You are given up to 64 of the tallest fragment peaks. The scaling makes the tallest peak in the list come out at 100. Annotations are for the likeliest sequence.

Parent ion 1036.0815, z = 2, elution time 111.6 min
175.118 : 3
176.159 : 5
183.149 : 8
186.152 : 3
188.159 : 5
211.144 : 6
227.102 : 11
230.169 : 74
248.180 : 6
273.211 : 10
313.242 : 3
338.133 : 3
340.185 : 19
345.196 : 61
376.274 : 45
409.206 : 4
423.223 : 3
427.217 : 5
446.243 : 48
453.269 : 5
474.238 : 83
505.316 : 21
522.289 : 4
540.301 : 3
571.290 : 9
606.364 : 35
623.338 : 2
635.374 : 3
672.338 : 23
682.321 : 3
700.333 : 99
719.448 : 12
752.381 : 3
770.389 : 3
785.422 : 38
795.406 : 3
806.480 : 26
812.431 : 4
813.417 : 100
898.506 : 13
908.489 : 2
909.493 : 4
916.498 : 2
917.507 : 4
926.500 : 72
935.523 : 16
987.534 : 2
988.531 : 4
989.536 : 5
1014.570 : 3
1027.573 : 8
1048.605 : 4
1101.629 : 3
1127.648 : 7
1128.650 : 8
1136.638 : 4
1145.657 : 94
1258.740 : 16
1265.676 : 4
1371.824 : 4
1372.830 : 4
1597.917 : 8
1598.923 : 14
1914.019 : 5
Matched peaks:
ion	m/z
int(IP-28)	183.149
int(IP)	211.144
int(EP)	227.102
cleaved tag	230.169
int(PEI)	340.185
b(1)	345.196
y(1)	376.274
int(PIES)	427.217
a(2)	446.243
int(PEII)	453.269
b(2)	474.238
y(2)	505.316
int(PIESL)	540.301
b(3)	571.290
y(3)	606.364
a(4)	672.338
b(4)-18	682.321
b(4)	700.333
y(4)	719.448
a(5)	785.422
b(5)-18	795.406
y(5)	806.480
b(5)	813.417
a(6)	898.506
b(6)-18	908.489
y(6)-18	917.507
b(6)	926.500
y(6)	935.523
precursor-17^2+	1027.573
y(7)	1048.605
y(8)-18	1127.648
y(8)-18 isotope	1128.650
b(8)	1136.638
y(8)	1145.657
y(9)	1258.740
b(9)	1265.676
y(10)	1371.824
y(10) isotope	1372.830
y(12)	1597.917
y(12) isotope	1598.923
Peptide matches:
#1 (tmt)-DEPEIIPIESLTEK(tmt) (99%)
Mods: a TMT 6/10/11-plex tag on the N-terminus and a TMT 6/10/11-plex tag on K14
Theoretical neutral mass: 2070.1502 Da
Precursor mass error: -0.8 ppm
Share of listed intensity explained: 92%
Bonds covered: 13 of 13
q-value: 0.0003
Precursor neutral mass: 2070.148 Da

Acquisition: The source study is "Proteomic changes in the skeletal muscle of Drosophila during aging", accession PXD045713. organism=Drosophila melanogaster. Proteolysis was carried out with trypsin. The instrument in this experiment was Orbitrap Fusion; ions were fragmented by HCD.